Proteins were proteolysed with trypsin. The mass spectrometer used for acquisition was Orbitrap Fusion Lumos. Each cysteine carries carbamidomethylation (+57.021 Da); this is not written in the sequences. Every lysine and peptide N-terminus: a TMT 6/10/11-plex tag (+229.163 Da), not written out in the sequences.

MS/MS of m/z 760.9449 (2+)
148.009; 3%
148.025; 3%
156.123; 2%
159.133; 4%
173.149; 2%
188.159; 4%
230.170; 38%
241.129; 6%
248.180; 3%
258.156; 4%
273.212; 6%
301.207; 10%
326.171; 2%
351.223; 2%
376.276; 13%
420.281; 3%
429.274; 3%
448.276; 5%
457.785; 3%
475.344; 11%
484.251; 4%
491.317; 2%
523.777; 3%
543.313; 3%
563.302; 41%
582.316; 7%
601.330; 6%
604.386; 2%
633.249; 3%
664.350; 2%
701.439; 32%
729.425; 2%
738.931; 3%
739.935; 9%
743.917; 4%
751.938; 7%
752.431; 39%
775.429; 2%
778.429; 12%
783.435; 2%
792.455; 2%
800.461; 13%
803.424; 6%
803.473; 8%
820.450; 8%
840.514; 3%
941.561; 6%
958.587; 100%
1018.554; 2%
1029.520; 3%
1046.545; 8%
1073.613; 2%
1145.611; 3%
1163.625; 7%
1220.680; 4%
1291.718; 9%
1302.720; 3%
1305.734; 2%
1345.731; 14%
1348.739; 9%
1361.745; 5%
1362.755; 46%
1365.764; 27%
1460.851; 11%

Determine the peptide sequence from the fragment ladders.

The precursor is at m/z 760.9449, its charge is 2+, and its neutral mass is 1519.875 Da.

Reading the y ions from the C-terminus, with water plus a proton (19.018) as the start:
y1 376.276: +357.258 = K(+229.16)
y2 475.344: +99.068 = V
y3 604.386: +129.042 = E
y4 701.439: +97.053 = P
y6 958.587: +257.148 = perhaps R + T (order unknown)
y7 1073.613: +115.026 = D
y8 1220.680: +147.067 = F
MH+ - last y ion: 300.20 = A with the terminal +229.16

Stepping through the b ions from the N-terminus, beginning from a proton (1.007):
b1 301.207: +300.200 = A with the terminal +229.16
b2 448.276: +147.069 = F
b3 563.302: +115.026 = D
b4 664.350: +101.048 = T
b5 820.450: +156.100 = R
b7 1046.545: +226.095 = perhaps E + P (order unknown)
b8 1145.611: +99.066 = V
Taking water and the last b ion from MH+ leaves 357.26 = K(+229.16)

The peptide assignment is AFDTRPEVK, for which the calculated mass is 1519.876 Da.

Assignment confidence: 0.99
Peak identities:
958.587  y6
563.302  b3
752.431  p-NH3++
230.170  cleaved tag
701.439  y4
376.276  y1
475.344  y2
301.207  b1
820.450  b5
1046.545  b7
751.938  p-H2O++
273.212  a1
803.424  b5-NH3
941.561  y6-NH3
448.276  b2
1220.680  y8
258.156  int. TR
484.251  int. TRPE
1145.611  b8
429.274  y5++
523.777  b7++
1029.520  b7-NH3
420.281  a2
840.514  y5-NH3
604.386  y3
792.455  a5
664.350  b4
351.223  y4++
1018.554  a7
326.171  int. PEV
1073.613  y7